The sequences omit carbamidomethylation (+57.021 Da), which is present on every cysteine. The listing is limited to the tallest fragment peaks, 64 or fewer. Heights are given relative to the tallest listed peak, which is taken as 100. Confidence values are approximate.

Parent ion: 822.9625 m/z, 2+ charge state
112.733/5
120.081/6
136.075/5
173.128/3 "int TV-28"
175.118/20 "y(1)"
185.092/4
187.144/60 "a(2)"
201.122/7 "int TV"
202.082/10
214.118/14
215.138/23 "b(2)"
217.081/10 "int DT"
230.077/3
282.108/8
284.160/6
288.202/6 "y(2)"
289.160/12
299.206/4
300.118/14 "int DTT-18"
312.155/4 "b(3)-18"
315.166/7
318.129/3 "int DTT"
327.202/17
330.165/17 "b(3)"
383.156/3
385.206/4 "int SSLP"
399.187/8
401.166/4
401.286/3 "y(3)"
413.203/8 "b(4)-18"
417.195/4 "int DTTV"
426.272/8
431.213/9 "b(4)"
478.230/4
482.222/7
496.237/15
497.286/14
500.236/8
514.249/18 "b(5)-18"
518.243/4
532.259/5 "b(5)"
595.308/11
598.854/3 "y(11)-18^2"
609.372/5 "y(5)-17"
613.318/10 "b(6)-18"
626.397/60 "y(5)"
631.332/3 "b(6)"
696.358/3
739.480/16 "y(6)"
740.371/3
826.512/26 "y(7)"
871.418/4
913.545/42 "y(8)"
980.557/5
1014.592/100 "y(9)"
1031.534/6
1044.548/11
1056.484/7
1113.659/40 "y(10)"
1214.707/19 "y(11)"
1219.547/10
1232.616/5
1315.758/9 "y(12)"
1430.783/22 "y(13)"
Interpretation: TIDTTVTSSLPQLIR - 99%
Chemical formula: C71H125N19O25
Calculated mass: 1643.9094 Da
Precursor error: +0.6 ppm
Intensity explained: 71%
Backbone bonds with an ion: 12 of 14
Measured neutral mass: 1643.910 Da

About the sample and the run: Derived from Marchantia polymorpha. The sample: run type: fraction series; material: thallus with rhizoids; pooled conditions: Tak-1, Tak-2, Mpfer-1, Mpmri-1; extract: strong cation exchange fractionation; fraction: SCX fraction 5. Proteolysis: trypsin. The fragmentation method was HCD, and the measurements were made on Q Exactive Plus.